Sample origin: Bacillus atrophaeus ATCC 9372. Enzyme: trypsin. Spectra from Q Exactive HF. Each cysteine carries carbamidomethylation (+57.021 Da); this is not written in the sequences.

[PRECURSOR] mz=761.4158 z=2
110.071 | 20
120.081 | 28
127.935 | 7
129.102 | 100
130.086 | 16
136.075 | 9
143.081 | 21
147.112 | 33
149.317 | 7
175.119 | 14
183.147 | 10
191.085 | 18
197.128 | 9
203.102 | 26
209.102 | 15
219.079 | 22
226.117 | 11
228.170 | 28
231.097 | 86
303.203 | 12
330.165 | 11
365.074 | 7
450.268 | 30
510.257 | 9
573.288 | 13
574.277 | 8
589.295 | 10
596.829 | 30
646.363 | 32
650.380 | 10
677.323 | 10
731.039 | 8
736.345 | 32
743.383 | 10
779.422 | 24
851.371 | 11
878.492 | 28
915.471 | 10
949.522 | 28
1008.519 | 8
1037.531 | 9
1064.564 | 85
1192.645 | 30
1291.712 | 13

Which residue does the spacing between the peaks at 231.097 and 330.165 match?
A difference of 99.068 is observed; it matches valine (V), residue mass 99.068.

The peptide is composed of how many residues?
Peptide length = 14 residues.

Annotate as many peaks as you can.
147.112 [y1 +K] | 303.203 [y3 +GV] | 450.268 [y4 +F] | 650.380 [y6 +SI] | 779.422 [y7 +E] | 878.492 [y8 +V] | 949.522 [y9 +A] | 1064.564 [y10 +D] | 1192.645 [y11 +K] | 596.829 [y11^2] | 1291.712 [y12 +V] | 646.363 [y12^2] | 231.097 [b2 +TE] | 330.165 [b3 +V] | 573.288 [b5 +KD] | 743.383 [b7 +AV] | 129.102 [y1-H2O] | 130.086 [y1-NH3] | 228.170 [y2-H2O] | 203.102 [a2] | 120.081 [imm. F]

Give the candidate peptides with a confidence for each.
#1 TEVKDAVESIFGVK	fairly high

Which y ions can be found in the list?
y1, y3, y4, y6, y7, y8, y9, y10, y11 and y12.

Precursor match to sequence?
The error is +5.5 ppm, given a calculated m/z of 761.4116.

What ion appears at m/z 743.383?
Ion: b7. m/z: 743.383. Corresponds to the first 7 residues (TEVKDAV), charge 1+.

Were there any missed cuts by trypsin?
1, on the C-terminal side of K4.